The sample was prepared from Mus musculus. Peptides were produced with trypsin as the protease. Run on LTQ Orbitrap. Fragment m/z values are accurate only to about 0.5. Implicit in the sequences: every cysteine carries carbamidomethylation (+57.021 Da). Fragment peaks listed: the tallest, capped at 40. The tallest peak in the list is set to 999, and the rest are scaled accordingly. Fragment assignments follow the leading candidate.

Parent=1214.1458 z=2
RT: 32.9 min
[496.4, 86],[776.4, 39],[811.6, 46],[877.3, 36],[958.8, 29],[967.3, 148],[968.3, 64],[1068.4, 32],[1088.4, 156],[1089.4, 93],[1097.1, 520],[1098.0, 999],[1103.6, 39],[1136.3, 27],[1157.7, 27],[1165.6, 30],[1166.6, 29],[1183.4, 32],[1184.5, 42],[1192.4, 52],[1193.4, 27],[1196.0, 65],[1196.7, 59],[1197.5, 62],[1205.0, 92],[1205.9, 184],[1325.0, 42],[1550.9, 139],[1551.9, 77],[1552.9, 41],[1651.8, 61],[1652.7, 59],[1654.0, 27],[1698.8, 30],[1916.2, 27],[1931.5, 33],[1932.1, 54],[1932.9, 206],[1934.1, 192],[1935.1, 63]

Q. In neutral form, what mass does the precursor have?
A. The expression (m/z − 1.00728) × 2 evaluates to 2426.277 Da.

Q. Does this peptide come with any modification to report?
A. No reportable modification.

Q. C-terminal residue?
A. That is arginine (R).

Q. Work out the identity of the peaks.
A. y4+ (496.4); b7+ (776.4); y7+ (811.6); b8+ (877.3); y17++ (967.3); y9+ (1068.4); y19-H2O++ (1088.4); y19++ (1097.1); b10+ (1103.6); y20++ (1165.6); y10+ (1196.7); precursor-H2O++ (1205.0); y11+ (1325.0); y13+ (1550.9); y13+ M+1 (1551.9); y14+ (1651.8); y14+ M+1 (1652.7); y17-NH3+ (1916.2); b17+ (1932.1); y17+ (1932.9)

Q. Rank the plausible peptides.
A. PHPYPALTPEQKKELSDIAHR
Probability: 99%

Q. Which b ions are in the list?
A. b7, b8, b10 and b17.

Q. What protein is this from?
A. Fructose-bisphosphate aldolase A (Aldoa, P05064), residues 2 to 22.

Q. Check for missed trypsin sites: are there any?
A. 2 missed, following K12 and K13.

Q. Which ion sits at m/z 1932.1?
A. The ion at m/z 1932.1 is b17+, corresponding to the first 17 residues (PHPYPALTPEQKKELSD), charge 1+.